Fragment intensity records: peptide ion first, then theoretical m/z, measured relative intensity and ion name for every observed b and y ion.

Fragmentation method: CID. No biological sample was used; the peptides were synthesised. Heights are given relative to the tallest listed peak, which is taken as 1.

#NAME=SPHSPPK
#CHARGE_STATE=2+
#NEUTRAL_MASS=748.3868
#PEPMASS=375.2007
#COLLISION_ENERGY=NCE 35
M/Z | Intensity | annotation
----- | ----- | -----
147.113 | 0.016 | y1
185.092 | 0.028 | b2
205.095 | 0.001 | b4²⁺
214.629 | 0.001 | y4²⁺
244.166 | 0.010 | y2
253.622 | 0.002 | b5²⁺
283.158 | 1.000 | y5²⁺
302.148 | 0.005 | b6²⁺
322.151 | 0.021 | b3
331.685 | 0.033 | y6²⁺
341.218 | 0.047 | y3
409.183 | 0.017 | b4
428.250 | 0.060 | y4
506.236 | 0.006 | b5
565.309 | 0.049 | y5
603.289 | 0.009 | b6
662.362 | 0.003 | y6
END

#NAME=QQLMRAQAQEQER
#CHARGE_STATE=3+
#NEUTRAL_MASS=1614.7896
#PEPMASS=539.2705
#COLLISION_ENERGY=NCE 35
M/Z | Intensity | annotation
----- | ----- | -----
175.119 | 0.040 | y1
216.614 | 0.008 | y3²⁺
257.124 | 0.022 | b2
281.135 | 0.010 | y4²⁺
304.162 | 0.050 | y2
329.179 | 0.019 | b5²⁺
345.164 | 0.077 | y5²⁺
364.697 | 0.070 | b6²⁺
370.208 | 0.014 | b3
380.683 | 0.092 | y6²⁺
432.220 | 0.195 | y3
444.712 | 0.036 | y7²⁺
464.245 | 0.045 | b8²⁺
480.231 | 0.118 | y8²⁺
501.249 | 0.021 | b4
558.281 | 1.000 | y9²⁺
561.263 | 0.268 | y4
592.796 | 0.021 | b10²⁺
623.802 | 0.638 | y10²⁺
656.825 | 0.006 | b11²⁺
657.350 | 0.008 | b5
680.344 | 0.666 | y11²⁺
689.321 | 0.221 | y5
721.346 | 0.034 | b12²⁺
728.387 | 0.015 | b6
744.373 | 0.042 | y12²⁺
760.358 | 0.257 | y6
856.446 | 0.003 | b7
888.417 | 0.025 | y7
927.483 | 0.001 | b8
959.454 | 0.018 | y8
1055.542 | 0.001 | b9
END

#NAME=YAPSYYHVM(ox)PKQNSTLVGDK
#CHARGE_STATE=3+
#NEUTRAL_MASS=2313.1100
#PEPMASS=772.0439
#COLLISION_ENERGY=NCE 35
M/Z | Intensity | annotation
----- | ----- | -----
235.108 | 0.029 | b2
262.140 | 0.002 | y2
266.160 | 0.001 | y5²⁺
319.161 | 0.008 | y3
332.160 | 0.004 | b3
360.200 | 0.003 | y7²⁺
417.222 | 0.005 | y8²⁺
418.230 | 0.005 | y4
419.193 | 0.007 | b4
481.251 | 0.004 | y9²⁺
491.227 | 0.003 | b8²⁺
531.314 | 0.004 | y5
545.299 | 0.012 | y10²⁺
582.256 | 0.013 | b5
593.825 | 0.065 | y11²⁺
613.271 | 0.004 | b10²⁺
632.361 | 0.005 | y6
667.343 | 0.060 | y12²⁺
677.318 | 0.006 | b11²⁺
716.877 | 0.042 | y13²⁺
719.393 | 0.022 | y7
741.348 | 0.023 | b12²⁺
745.319 | 0.042 | b6
785.406 | 0.069 | y14²⁺
798.369 | 0.008 | b13²⁺
833.436 | 0.005 | y8
841.885 | 0.004 | b14²⁺
866.938 | 0.150 | y15²⁺
882.378 | 0.013 | b7
892.409 | 0.002 | b15²⁺
948.951 | 0.101 | b16²⁺
961.495 | 0.016 | y9
981.446 | 0.012 | b8
991.986 | 0.105 | y17²⁺
998.485 | 0.024 | b17²⁺
1026.996 | 0.008 | b18²⁺
1040.512 | 1.000 | y18²⁺
1076.031 | 0.019 | y19²⁺
1084.510 | 0.015 | b19²⁺
1089.590 | 0.002 | y10
1128.482 | 0.017 | b9
1186.643 | 0.011 | y11
1225.535 | 0.001 | b10
1333.678 | 0.003 | y12
1353.630 | 0.004 | b11
1432.746 | 0.001 | y13
1481.688 | 0.001 | b12
END

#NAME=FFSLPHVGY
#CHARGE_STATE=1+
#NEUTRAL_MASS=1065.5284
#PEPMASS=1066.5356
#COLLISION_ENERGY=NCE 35
M/Z | Intensity | annotation
----- | ----- | -----
338.171 | 0.005 | y3
382.176 | 0.006 | b3
475.230 | 0.068 | y4
495.260 | 0.008 | b4
572.283 | 0.978 | y5
592.313 | 0.005 | b5
685.367 | 0.084 | y6
729.372 | 0.172 | b6
772.399 | 0.118 | y7
828.440 | 1.000 | b7
885.462 | 0.300 | b8
919.467 | 0.015 | y8
END

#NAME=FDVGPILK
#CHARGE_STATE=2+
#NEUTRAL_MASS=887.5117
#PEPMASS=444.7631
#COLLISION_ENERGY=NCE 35
M/Z | Intensity | annotation
----- | ----- | -----
147.113 | 0.022 | y1
260.197 | 0.031 | y2
263.103 | 0.521 | b2
264.181 | 0.055 | y5²⁺
313.715 | 0.015 | y6²⁺
362.171 | 0.150 | b3
371.229 | 0.002 | y7²⁺
373.281 | 0.005 | y3
419.193 | 0.027 | b4
470.334 | 0.058 | y4
516.245 | 0.001 | b5
527.355 | 0.488 | y5
626.424 | 1.000 | y6
629.329 | 0.027 | b6
741.451 | 0.117 | y7
742.413 | 0.084 | b7
END

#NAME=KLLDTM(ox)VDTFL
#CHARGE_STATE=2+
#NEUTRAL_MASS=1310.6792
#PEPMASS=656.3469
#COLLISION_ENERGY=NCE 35
M/Z | Intensity | annotation
----- | ----- | -----
242.186 | 0.022 | b2
279.170 | 0.139 | y2
286.176 | 0.004 | b5²⁺
355.270 | 0.070 | b3
380.218 | 0.030 | y3
409.228 | 0.008 | b7²⁺
466.742 | 0.004 | b8²⁺
470.297 | 0.061 | b4
495.245 | 0.108 | y4
517.265 | 0.086 | b9²⁺
571.345 | 0.066 | b5
590.800 | 1.000 | b10²⁺
594.313 | 0.063 | y5
718.380 | 0.068 | b6
741.349 | 0.012 | y6
817.449 | 0.135 | b7
842.396 | 0.029 | y7
932.476 | 0.068 | b8
957.423 | 0.030 | y8
1033.523 | 0.218 | b9
1070.507 | 0.022 | y9
1180.592 | 0.063 | b10
1183.592 | 0.013 | y10
END

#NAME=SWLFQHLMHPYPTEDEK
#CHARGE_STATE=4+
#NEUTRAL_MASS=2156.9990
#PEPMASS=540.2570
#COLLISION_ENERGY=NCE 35
M/Z | Intensity | annotation
----- | ----- | -----
196.095 | 0.004 | y3²⁺
274.119 | 1.000 | b2
276.155 | 0.320 | y2
311.140 | 0.005 | y5²⁺
359.666 | 0.236 | y6²⁺
372.505 | 0.015 | y9³⁺
387.203 | 0.117 | b3
391.182 | 0.030 | y3
400.198 | 0.024 | b6²⁺
416.185 | 0.019 | y10³⁺
426.546 | 0.035 | b10³⁺
441.198 | 0.041 | y7²⁺
456.740 | 0.076 | b7²⁺
489.724 | 0.743 | y8²⁺
499.566 | 0.080 | y12³⁺
513.252 | 0.075 | b12³⁺
520.225 | 0.061 | y4
522.260 | 0.468 | b8²⁺
534.271 | 0.070 | b4
558.254 | 0.045 | y9²⁺
590.790 | 0.411 | b9²⁺
621.273 | 0.044 | y5
628.291 | 0.229 | b15³⁺
639.316 | 0.056 | b10²⁺
662.330 | 0.020 | b5
680.316 | 0.073 | y11²⁺
718.325 | 0.667 | y6
720.848 | 0.274 | b11²⁺
748.846 | 0.203 | y12²⁺
769.374 | 0.020 | b12²⁺
799.389 | 0.019 | b6
812.875 | 0.118 | y13²⁺
819.898 | 0.131 | b13²⁺
881.389 | 0.014 | y7
884.419 | 0.033 | b14²⁺
886.409 | 0.023 | y14²⁺
912.473 | 0.006 | b7
941.933 | 0.017 | b15²⁺
942.951 | 0.013 | y15²⁺
978.441 | 0.037 | y8
1035.991 | 0.001 | y16²⁺
1043.513 | 0.019 | b8
1115.500 | 0.001 | y9
1180.572 | 0.007 | b9
1246.541 | 0.003 | y10
1359.625 | 0.001 | y11
1440.688 | 0.001 | b11
END

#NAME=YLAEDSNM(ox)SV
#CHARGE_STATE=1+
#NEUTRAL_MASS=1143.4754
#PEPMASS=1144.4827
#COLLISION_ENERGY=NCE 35
M/Z | Intensity | annotation
----- | ----- | -----
348.192 | 0.017 | b3
352.154 | 0.014 | y3
466.197 | 0.150 | y4
477.234 | 0.034 | b4
553.229 | 0.229 | y5
592.261 | 0.232 | b5
668.256 | 0.397 | y6
679.293 | 0.144 | b6
793.336 | 0.297 | b7
797.298 | 0.345 | y7
868.335 | 1.000 | y8
940.372 | 0.885 | b8
981.419 | 0.088 | y9
1027.404 | 0.799 | b9
END

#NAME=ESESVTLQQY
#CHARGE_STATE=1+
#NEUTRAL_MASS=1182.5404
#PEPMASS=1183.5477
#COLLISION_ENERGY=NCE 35
M/Z | Intensity | annotation
----- | ----- | -----
346.124 | 0.002 | b3
433.157 | 0.035 | b4
438.198 | 0.294 | y3
532.225 | 0.060 | b5
551.282 | 0.185 | y4
633.273 | 0.074 | b6
652.330 | 0.557 | y5
746.357 | 0.256 | b7
751.398 | 0.136 | y6
838.430 | 0.542 | y7
874.415 | 0.467 | b8
967.473 | 0.223 | y8
1002.474 | 1.000 | b9
1054.505 | 0.014 | y9
END

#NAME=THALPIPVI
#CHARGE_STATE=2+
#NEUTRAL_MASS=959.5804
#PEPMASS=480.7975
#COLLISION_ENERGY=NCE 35
M/Z | Intensity | annotation
----- | ----- | -----
212.121 | 0.001 | b4²⁺
231.170 | 0.011 | y2
239.114 | 0.004 | b2
260.648 | 0.001 | b5²⁺
310.151 | 0.018 | b3
317.190 | 0.004 | b6²⁺
328.223 | 0.767 | y3
365.716 | 0.762 | b7²⁺
415.250 | 0.888 | b8²⁺
423.235 | 0.078 | b4
430.274 | 0.001 | y8²⁺
441.307 | 0.004 | y4
520.288 | 0.005 | b5
538.360 | 0.058 | y5
633.372 | 1.000 | b6
651.444 | 0.005 | y6
722.481 | 0.002 | y7
730.425 | 0.011 | b7
829.493 | 0.253 | b8
END